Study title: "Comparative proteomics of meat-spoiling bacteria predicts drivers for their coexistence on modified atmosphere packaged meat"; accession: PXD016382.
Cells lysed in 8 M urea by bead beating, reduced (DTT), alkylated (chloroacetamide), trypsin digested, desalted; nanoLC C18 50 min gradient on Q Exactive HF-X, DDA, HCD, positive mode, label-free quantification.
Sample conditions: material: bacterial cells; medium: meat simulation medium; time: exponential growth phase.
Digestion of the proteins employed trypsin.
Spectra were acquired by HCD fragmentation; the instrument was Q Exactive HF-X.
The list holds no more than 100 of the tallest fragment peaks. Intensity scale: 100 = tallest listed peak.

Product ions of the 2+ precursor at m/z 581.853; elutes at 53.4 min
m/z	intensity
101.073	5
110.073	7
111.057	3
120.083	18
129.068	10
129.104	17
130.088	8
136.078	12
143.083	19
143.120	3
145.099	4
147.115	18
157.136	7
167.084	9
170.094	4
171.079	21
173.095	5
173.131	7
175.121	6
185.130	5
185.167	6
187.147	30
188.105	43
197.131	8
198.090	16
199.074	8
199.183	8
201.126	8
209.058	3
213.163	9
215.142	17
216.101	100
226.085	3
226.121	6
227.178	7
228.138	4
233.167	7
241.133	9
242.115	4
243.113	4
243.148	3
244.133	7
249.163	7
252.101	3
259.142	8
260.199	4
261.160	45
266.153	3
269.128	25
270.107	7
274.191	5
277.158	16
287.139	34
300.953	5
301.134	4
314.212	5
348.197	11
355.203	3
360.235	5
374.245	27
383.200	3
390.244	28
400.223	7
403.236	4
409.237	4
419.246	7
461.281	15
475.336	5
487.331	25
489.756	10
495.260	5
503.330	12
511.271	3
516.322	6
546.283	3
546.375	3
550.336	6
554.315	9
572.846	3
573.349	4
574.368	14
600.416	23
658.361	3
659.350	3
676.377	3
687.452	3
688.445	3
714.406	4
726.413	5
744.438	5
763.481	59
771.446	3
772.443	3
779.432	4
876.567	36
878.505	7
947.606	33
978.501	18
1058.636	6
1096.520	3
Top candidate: NTAIYLLINK (firm, 99%)
Mods: none
Molecular formula: C54H91N13O15
Calculated mass: 1161.6758 Da
Matched intensity: 64%
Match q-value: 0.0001
Stretches of unproven order: N1-T2
Identified fragments:
129.10 y1-18
130.09 y1-17
136.08 Y immonium
145.10 internal TA-28
147.12 y1
157.14 internal AI-28
173.10 internal TA
185.13 internal AI
188.11 a2
198.09 b2-18
199.07 b2-17
199.18 internal LL-28
216.10 b2
227.18 internal LL
228.14 internal IN
243.15 y2-18
244.13 y2-17
249.16 internal IY-28
259.14 a3
261.16 y2
269.13 b3-18
277.16 internal IY
287.14 b3
348.20 internal AIY
374.25 y3
383.20 b4-17
390.24 internal IYL
400.22 b4
461.28 internal AIYL
487.33 y4
503.33 internal IYLL
516.32 y9-17^2+
572.85 prec-18^2+
573.35 prec-18^2+ iso1
600.42 y5
658.36 b6-18
659.35 b6-17
676.38 b6
763.48 y6
771.45 b7-18
876.57 y7
947.61 y8